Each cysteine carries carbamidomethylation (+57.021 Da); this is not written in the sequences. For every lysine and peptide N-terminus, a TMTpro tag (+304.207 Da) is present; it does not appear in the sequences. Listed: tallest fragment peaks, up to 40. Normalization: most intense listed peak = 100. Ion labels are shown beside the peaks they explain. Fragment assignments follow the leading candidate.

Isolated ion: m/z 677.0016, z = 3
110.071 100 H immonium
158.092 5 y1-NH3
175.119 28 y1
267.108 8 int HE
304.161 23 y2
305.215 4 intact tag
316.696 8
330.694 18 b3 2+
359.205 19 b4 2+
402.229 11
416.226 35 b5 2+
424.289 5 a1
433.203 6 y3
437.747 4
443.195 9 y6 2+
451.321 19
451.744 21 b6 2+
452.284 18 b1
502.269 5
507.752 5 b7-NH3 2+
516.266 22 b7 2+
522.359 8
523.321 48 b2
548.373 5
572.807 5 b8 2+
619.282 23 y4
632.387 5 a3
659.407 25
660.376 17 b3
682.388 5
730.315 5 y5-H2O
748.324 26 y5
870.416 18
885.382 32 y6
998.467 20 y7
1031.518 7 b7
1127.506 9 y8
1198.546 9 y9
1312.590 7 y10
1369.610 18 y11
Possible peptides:
1. FAHGNAELHEWEER (confident, 99%)
PTMs: only the fixed ones | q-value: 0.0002 | From protein: Zinc finger CCCH domain-containing protein 7A (ZC3H7A, Q8IWR0) | Position in protein: 923-936 | Order taken from the database: none

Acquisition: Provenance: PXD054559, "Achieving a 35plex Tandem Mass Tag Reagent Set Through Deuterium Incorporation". Derived from Homo sapiens. Recorded for this sample: material: cells. Peptides were generated by digestion with trypsin. The method of fragmentation was HCD.